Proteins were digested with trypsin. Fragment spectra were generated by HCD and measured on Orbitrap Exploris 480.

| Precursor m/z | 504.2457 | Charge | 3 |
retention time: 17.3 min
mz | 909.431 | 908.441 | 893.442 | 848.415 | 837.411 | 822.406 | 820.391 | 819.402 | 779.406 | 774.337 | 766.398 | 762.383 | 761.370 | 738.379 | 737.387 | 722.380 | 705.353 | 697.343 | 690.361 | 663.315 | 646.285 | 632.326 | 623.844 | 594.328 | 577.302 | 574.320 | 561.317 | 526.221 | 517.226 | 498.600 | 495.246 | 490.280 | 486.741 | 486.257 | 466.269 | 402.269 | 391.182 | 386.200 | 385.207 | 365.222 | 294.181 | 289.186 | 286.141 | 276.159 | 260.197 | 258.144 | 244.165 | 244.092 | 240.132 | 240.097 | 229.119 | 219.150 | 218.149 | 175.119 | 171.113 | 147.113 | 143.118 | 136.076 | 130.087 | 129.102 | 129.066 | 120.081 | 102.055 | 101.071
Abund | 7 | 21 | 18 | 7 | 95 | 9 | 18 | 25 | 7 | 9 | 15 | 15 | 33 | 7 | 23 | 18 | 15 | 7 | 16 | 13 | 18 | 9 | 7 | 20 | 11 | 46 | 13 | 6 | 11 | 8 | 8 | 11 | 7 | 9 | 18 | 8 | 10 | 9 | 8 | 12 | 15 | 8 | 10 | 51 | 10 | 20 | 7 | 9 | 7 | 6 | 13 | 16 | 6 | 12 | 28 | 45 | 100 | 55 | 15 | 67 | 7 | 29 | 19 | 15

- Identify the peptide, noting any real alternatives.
  KQEMEQYGDLAAK (confidence 99%)

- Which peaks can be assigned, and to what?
  imm Q 101.07
imm E 102.06
b2-H2O²⁺ 120.08
y1-H2O 129.10
y1-NH3 130.09
imm Y 136.08
y1 147.11
y2 218.15
b2-NH3 240.13
internal GDL 286.14
y3 289.19
b3 386.20
y4 402.27
y6 574.32
b5 646.29
y7 737.39
b6 774.34
y8-NH3 848.42

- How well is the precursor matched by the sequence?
  Theory gives m/z 504.2451; the error is then +1.3 ppm.

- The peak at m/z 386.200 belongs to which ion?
  The peak at m/z 386.200 belongs to b3, i.e. the first 3 residues (KQE), charge 1+.

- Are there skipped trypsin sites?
  Missed after K1; count 1.